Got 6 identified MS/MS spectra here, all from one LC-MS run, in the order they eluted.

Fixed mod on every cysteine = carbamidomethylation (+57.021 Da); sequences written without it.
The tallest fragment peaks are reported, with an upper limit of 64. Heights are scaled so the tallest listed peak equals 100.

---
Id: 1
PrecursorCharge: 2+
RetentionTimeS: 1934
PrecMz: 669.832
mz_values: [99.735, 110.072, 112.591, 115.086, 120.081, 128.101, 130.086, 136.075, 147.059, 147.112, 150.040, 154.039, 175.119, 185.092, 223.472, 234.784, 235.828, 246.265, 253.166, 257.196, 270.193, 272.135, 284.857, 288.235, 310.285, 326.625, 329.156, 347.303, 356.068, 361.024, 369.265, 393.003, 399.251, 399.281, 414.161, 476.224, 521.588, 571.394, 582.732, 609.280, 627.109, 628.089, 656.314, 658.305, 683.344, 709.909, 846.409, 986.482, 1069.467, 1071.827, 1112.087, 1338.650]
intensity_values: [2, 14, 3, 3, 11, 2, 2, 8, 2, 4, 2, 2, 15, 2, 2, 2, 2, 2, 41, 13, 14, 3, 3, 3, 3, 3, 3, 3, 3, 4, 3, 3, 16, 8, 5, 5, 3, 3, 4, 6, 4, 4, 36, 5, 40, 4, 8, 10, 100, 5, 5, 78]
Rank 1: LRPSNDYFGNR
Assignment confidence: strong
Next best: n/a
Formula: C58H87N19O18
Bond coverage: 4 of 10
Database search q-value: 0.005
Order not fixed by the main ion series: L1-R2, P3-D6, F8-N10
Ion assignments:
mz,ion
120.081,imm. F
136.075,imm. Y
175.119,y1
185.092,int. PS
253.166,b2-NH3
270.193,b2
272.135,y2-NH3
329.156,y3-NH3
414.161,int. PSND
476.224,y4-NH3
656.314,y5
683.344,b6
846.409,b7
1069.467,y9
1338.650,precursor

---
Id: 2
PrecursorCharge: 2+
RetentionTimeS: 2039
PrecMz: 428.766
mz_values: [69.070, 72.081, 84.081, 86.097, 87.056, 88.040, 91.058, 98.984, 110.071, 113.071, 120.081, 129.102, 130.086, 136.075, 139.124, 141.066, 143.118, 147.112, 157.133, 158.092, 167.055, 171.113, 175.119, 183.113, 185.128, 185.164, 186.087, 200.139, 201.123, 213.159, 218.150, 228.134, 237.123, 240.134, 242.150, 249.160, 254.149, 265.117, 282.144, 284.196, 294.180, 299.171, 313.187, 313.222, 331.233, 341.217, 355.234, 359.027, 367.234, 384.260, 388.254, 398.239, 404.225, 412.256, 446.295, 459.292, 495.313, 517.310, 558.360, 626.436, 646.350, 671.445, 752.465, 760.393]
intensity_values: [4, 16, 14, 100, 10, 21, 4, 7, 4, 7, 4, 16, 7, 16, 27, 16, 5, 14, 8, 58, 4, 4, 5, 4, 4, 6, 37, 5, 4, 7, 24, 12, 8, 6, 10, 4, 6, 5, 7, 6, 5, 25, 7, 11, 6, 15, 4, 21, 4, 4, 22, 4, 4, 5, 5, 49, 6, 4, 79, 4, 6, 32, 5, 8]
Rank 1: NAIVAGIAK
Assignment confidence: very strong
Next best: n/a
Formula: C38H69N11O11
Bond coverage: 7 of 8
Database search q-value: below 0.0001
Order not fixed by the main ion series: N1-A2
Ion assignments:
mz,ion
72.081,imm. V
84.081,imm. K-NH3
86.097,imm. L/I
87.056,a1
129.102,y1-H2O
130.086,y1-NH3
143.118,int. VA-CO
147.112,y1
157.133,int. AI-CO
158.092,a2
171.113,int. VA
185.128,int. AI
185.164,int. IV-CO
186.087,b2
200.139,y2-H2O
201.123,y2-NH3
213.159,int. IV
218.150,y2
228.134,int. VAG
242.150,int. AGI
282.144,b3-NH3
284.196,int. AIV
299.171,b3
313.187,int. AGIA
313.222,y3-H2O
331.233,y3
341.217,int. IVAG
355.234,int. AIVA
388.254,y4
398.239,b4
459.292,y5
558.360,y6
671.445,y7

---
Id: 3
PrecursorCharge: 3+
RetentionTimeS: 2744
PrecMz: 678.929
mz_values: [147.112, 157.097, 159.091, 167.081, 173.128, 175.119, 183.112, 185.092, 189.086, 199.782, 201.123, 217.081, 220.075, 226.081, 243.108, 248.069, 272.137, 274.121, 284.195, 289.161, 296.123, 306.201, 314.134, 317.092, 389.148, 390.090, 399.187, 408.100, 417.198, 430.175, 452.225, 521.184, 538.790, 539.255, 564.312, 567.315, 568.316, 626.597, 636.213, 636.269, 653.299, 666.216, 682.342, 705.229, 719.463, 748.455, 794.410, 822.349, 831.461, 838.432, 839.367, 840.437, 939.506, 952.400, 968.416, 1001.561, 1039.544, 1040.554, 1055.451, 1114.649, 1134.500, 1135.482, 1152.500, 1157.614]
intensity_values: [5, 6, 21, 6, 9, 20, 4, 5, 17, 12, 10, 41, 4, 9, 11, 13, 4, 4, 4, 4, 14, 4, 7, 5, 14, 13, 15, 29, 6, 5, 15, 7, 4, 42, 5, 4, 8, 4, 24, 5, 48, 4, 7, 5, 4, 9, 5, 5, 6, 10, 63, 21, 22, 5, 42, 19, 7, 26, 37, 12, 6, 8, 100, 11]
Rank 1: CSCLDSCPSEWNSYNR
Assignment confidence: very strong
Next best: n/a
Formula: C81H119N25O31S3
Bond coverage: 12 of 15
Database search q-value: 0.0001
Order not fixed by the main ion series: C1-S2, S6-C7, E10-W11
Ion assignments:
mz,ion
157.097,int. PS-CO
159.091,imm. W
167.081,int. PS-H2O
175.119,y1
185.092,int. PS
220.075,a2
248.069,b2
272.137,y2-NH3
274.121,int. CL
289.161,y2
296.123,int. PSE-H2O
314.134,int. PSE
389.148,int. CLD
390.090,b3-H2O
408.100,b3
452.225,y3
521.184,b4
539.255,y4
636.213,b5
636.269,y5-NH3
653.299,y5
705.229,b6-H2O
822.349,y6-NH3
968.416,y7
1055.451,y8
1134.500,y9-H2O
1135.482,y9-NH3
1152.500,y9
Probably mixed in: SEVTVGVDGSLYK (2+, m/z 677.35): y1 147.112, b2 217.081, b4 417.198, y5 567.315, y6 682.342, y8 838.432

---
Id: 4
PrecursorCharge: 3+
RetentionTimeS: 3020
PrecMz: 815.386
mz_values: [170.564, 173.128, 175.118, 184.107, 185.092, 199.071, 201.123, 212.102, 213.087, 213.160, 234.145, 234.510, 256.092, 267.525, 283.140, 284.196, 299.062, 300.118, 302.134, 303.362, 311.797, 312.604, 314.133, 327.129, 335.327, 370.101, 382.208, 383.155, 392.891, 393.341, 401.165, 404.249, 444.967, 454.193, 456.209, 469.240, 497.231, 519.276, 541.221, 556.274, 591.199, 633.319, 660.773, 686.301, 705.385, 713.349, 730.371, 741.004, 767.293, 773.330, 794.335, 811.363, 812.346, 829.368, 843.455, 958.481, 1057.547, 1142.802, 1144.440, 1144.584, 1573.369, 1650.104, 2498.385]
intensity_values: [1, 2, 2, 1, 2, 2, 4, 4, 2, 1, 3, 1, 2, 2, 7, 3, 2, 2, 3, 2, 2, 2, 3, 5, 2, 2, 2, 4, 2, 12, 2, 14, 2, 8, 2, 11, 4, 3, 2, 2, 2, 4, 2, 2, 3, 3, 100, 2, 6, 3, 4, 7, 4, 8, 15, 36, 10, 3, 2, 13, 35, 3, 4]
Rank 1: GSESSPNAVSPDTASVDIPNDGLSK
Assignment confidence: strong
Next best: n/a
Formula: C100H162N28O43
Bond coverage: 10 of 24
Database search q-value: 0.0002
Order not fixed by the main ion series: G1-V9, S10-A14, G22-L23, S24-K25
Ion assignments:
mz,ion
173.128,int. LS-CO
184.107,int. PN-CO
185.092,int. SP
201.123,int. LS
212.102,int. PN
213.087,int. PD
234.145,y2
256.092,b3-H2O
283.140,int. PNA
300.118,int. SPD
302.134,int. SVD
314.133,int. PDT
327.129,int. PND
382.208,int. PNAV
401.165,int. ESSP
404.249,y4
469.240,int. PNAVS
497.231,int. PNDGL
519.276,y5
633.319,y6
713.349,y7-NH3
730.371,y7
811.363,b9-H2O
812.346,b9-NH3
829.368,b9
843.455,y8
958.481,y9
1057.547,y10
1144.584,y11

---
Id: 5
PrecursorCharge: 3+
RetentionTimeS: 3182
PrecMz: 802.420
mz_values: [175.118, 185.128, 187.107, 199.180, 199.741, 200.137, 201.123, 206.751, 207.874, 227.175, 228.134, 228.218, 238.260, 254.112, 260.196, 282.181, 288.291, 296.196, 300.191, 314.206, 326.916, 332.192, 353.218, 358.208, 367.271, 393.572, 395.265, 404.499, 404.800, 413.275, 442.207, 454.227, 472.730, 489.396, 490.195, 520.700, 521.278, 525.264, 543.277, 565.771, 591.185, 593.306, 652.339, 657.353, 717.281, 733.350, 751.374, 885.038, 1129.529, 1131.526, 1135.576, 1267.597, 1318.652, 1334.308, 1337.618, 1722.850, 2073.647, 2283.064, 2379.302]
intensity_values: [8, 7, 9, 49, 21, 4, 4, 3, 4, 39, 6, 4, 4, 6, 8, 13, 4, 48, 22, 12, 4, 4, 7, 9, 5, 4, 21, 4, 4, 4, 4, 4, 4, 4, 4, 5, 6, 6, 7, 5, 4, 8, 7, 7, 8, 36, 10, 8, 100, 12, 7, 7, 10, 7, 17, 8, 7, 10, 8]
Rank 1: ILSVIASPSSIAHPNNAPDCTLK
Assignment confidence: strong
Next best: n/a
Formula: C104H173N29O34S
Bond coverage: 8 of 22
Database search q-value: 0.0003
Order not fixed by the main ion series: I5-I11, A12-H13, P14-A17, P18-D19, C20-T21, L22-K23
Ion assignments:
mz,ion
185.128,int. IA
187.107,int. SV
199.180,a2
201.123,int. LS
227.175,b2
260.196,y2
282.181,int. LSV-H2O
296.196,b3-H2O
300.191,int. LSV
314.206,b3
395.265,b4-H2O
413.275,b4
490.195,int. DCTL
521.278,y4
593.306,int. PSSIAH
733.350,y6
1129.529,y10
1337.618,y12

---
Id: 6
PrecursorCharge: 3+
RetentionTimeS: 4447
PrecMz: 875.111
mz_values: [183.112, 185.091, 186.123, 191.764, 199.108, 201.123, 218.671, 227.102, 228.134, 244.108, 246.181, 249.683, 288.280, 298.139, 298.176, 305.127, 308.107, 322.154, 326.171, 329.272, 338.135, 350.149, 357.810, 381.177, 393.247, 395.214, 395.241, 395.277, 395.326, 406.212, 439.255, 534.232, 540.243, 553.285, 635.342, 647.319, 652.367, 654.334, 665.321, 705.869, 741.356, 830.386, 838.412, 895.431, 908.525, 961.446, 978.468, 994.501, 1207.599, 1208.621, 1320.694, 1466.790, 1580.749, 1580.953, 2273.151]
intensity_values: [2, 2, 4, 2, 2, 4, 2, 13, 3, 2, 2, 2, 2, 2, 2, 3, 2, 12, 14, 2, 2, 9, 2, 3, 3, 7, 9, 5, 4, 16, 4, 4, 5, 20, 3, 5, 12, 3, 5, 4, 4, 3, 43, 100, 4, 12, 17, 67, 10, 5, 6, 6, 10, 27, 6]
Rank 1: WYTTIANQPEVLNVVGPSTFCVK
Assignment confidence: very strong
Next best: n/a
Formula: C120H183N29O35S
Bond coverage: 10 of 22
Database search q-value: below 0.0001
Order not fixed by the main ion series: W1-Y2, T3-Q8, P9-V11, L12-V14, S18-T19, V22-K23
Ion assignments:
mz,ion
185.091,int. PS
199.108,int. PE-CO
227.102,int. PE
228.134,int. LN
246.181,y2
308.107,int. FC
322.154,a2
326.171,int. PEV
350.149,b2
406.212,y3
439.255,int. PEVL
534.232,b4-H2O
553.285,y4
647.319,b5-H2O
652.367,int. PEVLNV
741.356,y6
838.412,y7
895.431,y8
961.446,b8-NH3
978.468,b8
994.501,y9
1320.694,y12

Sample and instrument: This sample is of Schistosoma mansoni origin. Reanalysis of shotgun proteomics data from dissected esophageal fragments of adult Schistosoma mansoni worms, aimed at characterising esophageal gland proteins (such as MEG proteins) as potential vaccine antigens. The original design compared esophageal fragments with the posterior male body as a reference proteome. Proteins were digested with trypsin. The spectra were recorded on Q Exactive HF.